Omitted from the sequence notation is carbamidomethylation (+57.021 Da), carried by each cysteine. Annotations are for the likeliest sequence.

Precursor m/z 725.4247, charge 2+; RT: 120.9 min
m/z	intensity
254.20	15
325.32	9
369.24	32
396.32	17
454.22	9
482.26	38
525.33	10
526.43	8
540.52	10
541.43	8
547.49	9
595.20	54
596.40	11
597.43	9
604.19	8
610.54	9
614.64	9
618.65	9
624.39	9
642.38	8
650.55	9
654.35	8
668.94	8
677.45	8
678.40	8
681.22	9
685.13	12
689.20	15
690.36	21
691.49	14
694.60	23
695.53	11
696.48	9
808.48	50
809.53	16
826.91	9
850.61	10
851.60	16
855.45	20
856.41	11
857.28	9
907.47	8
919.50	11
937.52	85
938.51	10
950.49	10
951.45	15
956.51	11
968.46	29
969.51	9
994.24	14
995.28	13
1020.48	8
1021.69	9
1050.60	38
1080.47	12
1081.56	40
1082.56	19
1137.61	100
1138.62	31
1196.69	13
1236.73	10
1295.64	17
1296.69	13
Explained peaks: y2+ +VK[+8.0142] (254.20); y3+ +D (369.24); y4+ +L (482.26); y5+ +L (595.20); y7+ +NV (808.48); y8+ +E (937.52); y9+ +L (1050.60); y10+ +S (1137.61); y11+ +V (1236.73); y12++ +A (654.35); b7+ (642.38); b9+ +NV (855.45); b10+ +L (968.46); b11+ +L (1081.56); b12+ +D (1196.69); b13+ +V (1295.64); y6-NH3+ (677.45); y8-H2O+ (919.50); b7-H2O+ (624.39); b10-H2O+ (950.49); b10-NH3+ (951.45); y7+ isotope (809.53); b9+ isotope (856.41); y8+ isotope (938.51); b10+ isotope (969.51); b11+ isotope (1082.56); y10+ isotope (1138.62); b13+ isotope (1296.69)
Putative IDs:
  AAAVSLENVLLDVK[+8.0142]: 99%
Theoretical neutral mass: 1448.8330 Da | Precursor error: +1.3 ppm | Explained intensity: 65% | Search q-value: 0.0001 | Observed mass: 1448.835 Da

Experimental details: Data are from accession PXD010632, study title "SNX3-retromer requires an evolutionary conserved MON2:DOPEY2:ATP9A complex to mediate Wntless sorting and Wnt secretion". Material from Homo sapiens was analysed. Digestion enzyme: trypsin. Instrument: LTQ Orbitrap Velos (fragmentation by CID). Fragments were measured at unit resolution, so match them within 0.5 m/z.